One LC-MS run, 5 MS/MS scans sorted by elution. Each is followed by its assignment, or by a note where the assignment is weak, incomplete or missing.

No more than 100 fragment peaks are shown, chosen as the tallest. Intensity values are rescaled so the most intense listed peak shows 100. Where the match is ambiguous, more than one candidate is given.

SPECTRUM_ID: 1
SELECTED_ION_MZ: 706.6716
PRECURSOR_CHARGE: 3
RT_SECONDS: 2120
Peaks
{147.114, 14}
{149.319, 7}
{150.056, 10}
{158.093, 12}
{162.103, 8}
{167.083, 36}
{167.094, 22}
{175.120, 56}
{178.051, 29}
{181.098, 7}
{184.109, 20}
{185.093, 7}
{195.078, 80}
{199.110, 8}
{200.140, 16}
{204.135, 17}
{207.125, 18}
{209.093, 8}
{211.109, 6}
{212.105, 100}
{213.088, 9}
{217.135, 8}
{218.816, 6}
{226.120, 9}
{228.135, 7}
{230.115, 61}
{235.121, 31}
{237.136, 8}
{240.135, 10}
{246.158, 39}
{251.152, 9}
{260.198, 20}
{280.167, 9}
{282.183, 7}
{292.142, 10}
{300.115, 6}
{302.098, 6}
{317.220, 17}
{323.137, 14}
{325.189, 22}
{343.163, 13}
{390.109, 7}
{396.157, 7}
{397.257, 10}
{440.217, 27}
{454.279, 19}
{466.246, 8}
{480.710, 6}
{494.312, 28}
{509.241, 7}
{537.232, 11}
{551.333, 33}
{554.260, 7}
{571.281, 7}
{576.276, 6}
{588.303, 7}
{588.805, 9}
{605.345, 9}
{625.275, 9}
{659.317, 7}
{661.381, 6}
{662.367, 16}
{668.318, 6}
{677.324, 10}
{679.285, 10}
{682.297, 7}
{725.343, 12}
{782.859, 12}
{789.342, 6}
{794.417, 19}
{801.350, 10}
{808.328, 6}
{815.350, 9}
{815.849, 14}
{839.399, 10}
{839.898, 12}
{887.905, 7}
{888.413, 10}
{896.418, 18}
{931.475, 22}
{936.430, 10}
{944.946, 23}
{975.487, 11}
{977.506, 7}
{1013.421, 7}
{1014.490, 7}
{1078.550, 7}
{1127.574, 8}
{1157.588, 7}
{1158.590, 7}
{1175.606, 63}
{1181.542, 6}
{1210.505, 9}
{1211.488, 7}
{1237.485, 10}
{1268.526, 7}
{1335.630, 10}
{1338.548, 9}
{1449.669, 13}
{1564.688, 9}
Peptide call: TQPNLDNC(+57.02)PFHDQPH(+57.02)LK [moderate] / TQPNLDNC(+57.02)PFHDQPHLK(+57.02) [very weak]
Observed mass: 2116.993 Da
Matched peaks (first sequence):
147.114,y1
212.105,b2-H2O
213.088,b2-NH3
230.115,b2
260.198,y2
325.189,int PNL
343.163,int NLD
390.109,int DNC(+57.02)
440.217,int PNLD
454.279,y3
466.246,y7^2+
551.333,y4
554.260,int PNLDN
588.303,y9^2+
588.805,y9^2+ isotope
625.275,int PFHDQ
659.317,y10-H2O^2+
662.367,y5-NH3
668.318,y10^2+
725.343,y11^2+
782.859,y12^2+
794.417,y6
839.399,y13^2+
839.898,y13^2+ isotope
887.905,y14-NH3^2+
888.413,y14-NH3^2+ isotope
896.418,y14^2+
931.475,y7
936.430,y15-NH3^2+
944.946,y15^2+
1078.550,y8
1157.588,y9-H2O
1158.590,y9-NH3
1175.606,y9
1335.630,y10
1449.669,y11
1564.688,y12

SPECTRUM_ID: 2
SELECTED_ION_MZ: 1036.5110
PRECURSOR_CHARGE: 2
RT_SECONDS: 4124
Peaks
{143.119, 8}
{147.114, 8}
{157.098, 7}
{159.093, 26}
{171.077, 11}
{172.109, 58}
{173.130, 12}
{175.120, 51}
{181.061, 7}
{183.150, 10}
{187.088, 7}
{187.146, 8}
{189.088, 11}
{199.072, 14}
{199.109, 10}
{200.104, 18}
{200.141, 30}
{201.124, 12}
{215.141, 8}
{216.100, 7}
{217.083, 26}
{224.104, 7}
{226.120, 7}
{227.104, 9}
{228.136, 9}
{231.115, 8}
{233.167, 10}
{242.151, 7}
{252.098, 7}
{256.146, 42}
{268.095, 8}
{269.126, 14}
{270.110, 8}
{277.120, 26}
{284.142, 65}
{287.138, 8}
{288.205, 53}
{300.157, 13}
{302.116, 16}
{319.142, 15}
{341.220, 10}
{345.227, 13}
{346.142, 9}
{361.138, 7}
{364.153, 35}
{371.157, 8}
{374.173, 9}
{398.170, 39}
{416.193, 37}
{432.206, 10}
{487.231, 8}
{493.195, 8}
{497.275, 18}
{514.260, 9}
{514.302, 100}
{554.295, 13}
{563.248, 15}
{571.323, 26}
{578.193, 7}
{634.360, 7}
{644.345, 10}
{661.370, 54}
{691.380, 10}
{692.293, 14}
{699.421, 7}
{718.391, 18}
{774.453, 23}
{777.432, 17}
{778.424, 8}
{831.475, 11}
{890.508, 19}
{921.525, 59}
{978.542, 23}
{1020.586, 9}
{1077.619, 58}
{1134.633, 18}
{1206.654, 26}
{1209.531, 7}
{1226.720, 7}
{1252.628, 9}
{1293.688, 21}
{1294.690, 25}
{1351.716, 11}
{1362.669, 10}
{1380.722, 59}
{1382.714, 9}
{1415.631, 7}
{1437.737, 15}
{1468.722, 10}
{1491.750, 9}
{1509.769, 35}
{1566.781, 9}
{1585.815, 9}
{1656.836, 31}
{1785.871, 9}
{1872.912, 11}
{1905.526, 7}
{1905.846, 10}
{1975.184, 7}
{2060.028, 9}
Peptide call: (+57.02)-AASEFESSEGVFLFPELR [moderate]
Observed mass: 2071.007 Da
Matched peaks:
157.098,int GV
172.109,a2
175.120,y1
189.088,int SE-CO
199.072,int SE-H2O
199.109,int PE-CO
200.104,b2
217.083,int SE
227.104,int PE
269.126,b3-H2O
277.120,int EF
287.138,b3
288.205,y2
346.142,int SEF-H2O
361.138,int SSEG
364.153,int SEF
374.173,int FPE
398.170,b4-H2O
493.195,int SEFE
497.275,y4-NH3
514.302,y4
563.248,b5
644.345,y5-NH3
661.370,y5
692.293,b6
774.453,y6
921.525,y7
1020.586,y8
1077.619,y9
1206.654,y10
1293.688,y11
1294.690,y11 isotope
1380.722,y12
1491.750,y13-H2O
1509.769,y13
1656.836,y14
1785.871,y15
1872.912,y16

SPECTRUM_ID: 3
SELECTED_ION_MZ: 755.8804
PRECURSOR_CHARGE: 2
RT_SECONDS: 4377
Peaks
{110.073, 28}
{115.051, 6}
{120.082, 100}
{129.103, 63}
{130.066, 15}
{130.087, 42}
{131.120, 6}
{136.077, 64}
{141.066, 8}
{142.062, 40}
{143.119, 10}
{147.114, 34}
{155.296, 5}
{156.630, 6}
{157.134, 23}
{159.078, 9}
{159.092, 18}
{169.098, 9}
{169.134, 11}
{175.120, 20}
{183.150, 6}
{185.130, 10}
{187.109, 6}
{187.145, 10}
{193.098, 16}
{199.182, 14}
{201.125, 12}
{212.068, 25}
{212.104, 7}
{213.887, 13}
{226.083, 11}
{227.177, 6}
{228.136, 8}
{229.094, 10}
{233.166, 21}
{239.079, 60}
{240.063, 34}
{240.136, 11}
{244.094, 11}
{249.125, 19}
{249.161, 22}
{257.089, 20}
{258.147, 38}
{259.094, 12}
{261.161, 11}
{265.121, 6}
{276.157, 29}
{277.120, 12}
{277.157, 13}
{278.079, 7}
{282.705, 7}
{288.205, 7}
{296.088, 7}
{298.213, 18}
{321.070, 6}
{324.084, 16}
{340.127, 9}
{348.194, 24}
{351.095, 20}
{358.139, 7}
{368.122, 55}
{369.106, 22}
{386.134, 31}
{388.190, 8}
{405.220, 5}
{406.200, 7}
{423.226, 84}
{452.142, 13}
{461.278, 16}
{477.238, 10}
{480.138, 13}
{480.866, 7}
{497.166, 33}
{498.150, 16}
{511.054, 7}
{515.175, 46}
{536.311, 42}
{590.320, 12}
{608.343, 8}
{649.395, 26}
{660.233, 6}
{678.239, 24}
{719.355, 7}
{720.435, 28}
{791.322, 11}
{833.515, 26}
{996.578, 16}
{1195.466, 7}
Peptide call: (+27.99)-NNEEYLALIFEK [moderate]
Observed mass: 1509.746 Da
Matched peaks:
115.051,a1
120.082,imm. F
129.103,y1-H2O
130.087,y1-NH3
136.077,imm. Y
147.114,y1
157.134,int LA-CO
185.130,int LA
199.182,int LI-CO
226.083,int NE-H2O
227.177,int LI
229.094,a2
233.166,int IF-CO
239.079,b2-H2O
240.063,b2-NH3
244.094,int NE
249.125,int FE-CO
249.161,int YL-CO
257.089,b2
258.147,y2-H2O
259.094,int EE
261.161,int IF
276.157,y2
277.120,int FE
277.157,int YL
298.213,int LAL
348.194,int YLA
358.139,a3
368.122,b3-H2O
369.106,b3-NH3
386.134,b3
405.220,y3-H2O
406.200,y3-NH3
423.226,y3
461.278,int YLAL
477.238,int EYLA
497.166,b4-H2O
498.150,b4-NH3
515.175,b4
536.311,y4
649.395,y5
660.233,b5-H2O
678.239,b5
720.435,y6
791.322,b6
833.515,y7
996.578,y8

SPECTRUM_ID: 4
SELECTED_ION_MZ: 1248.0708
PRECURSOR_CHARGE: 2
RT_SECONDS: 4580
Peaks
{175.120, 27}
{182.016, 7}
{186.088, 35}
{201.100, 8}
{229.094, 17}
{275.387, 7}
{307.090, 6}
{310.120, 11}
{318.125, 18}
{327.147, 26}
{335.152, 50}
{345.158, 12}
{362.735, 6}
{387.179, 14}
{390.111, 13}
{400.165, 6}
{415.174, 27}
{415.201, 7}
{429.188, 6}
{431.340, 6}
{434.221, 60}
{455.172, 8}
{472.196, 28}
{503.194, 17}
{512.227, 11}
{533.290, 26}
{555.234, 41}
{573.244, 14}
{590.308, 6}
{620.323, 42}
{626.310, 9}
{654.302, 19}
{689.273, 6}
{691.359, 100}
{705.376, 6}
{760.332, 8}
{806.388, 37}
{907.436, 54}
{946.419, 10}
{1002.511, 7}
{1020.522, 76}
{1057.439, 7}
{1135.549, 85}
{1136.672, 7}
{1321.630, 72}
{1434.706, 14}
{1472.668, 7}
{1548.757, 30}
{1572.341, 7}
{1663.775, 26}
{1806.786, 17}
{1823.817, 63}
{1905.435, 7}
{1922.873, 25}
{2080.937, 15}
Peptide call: (+43.01)-GQWGTVC(+57.02)DNLWDLTDASVVC(+57.02)R [strong]
Matched intensity: 85%
Observed mass: 2494.127 Da
Matched peaks:
175.120,y1
201.100,a2
229.094,b2
318.125,y2-NH3
327.147,int WGT-H2O
335.152,y2
345.158,int WGT
387.179,a3
390.111,int C(+57.02)DN
415.174,b3
415.201,int LWD
434.221,y3
455.172,b4-NH3
472.196,b4
503.194,int C(+57.02)DNL
533.290,y4
555.234,b5-H2O
573.244,b5
620.323,y5
654.302,b6-H2O
691.359,y6
806.388,y7
907.436,y8
1002.511,y9-H2O
1020.522,y9
1135.549,y10
1321.630,y11
1434.706,y12
1548.757,y13
1663.775,y14
1806.786,y15-NH3
1823.817,y15
1922.873,y16

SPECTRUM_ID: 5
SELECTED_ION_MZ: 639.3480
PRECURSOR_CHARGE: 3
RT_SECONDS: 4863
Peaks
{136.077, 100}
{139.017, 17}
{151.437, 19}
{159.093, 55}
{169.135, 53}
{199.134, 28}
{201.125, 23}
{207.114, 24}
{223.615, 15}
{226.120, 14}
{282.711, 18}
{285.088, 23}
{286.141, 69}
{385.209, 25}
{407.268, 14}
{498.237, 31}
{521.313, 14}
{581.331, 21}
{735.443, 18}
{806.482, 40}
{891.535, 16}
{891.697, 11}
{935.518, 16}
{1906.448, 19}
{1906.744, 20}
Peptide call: (+57.02)-LDVPVWDVEATLNFLK [moderate] / LD(+57.02)VPVWDVEATLNFLK [very weak]
Observed mass: 1915.022 Da
Matched peaks (first sequence):
159.093,imm. W
286.141,b2
385.209,b3
407.268,y3
498.237,int PVWD
521.313,y4
581.331,b5
735.443,y6
806.482,y7
935.518,y8

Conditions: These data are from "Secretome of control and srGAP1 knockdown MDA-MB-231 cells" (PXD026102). Organism: Homo sapiens. The sample: strain: MDA-MB-231; material: conditioned medium (secretome); health: breast cancer; time: 48 h conditioning. Digestion of the proteins employed trypsin. Spectra from Q Exactive HF.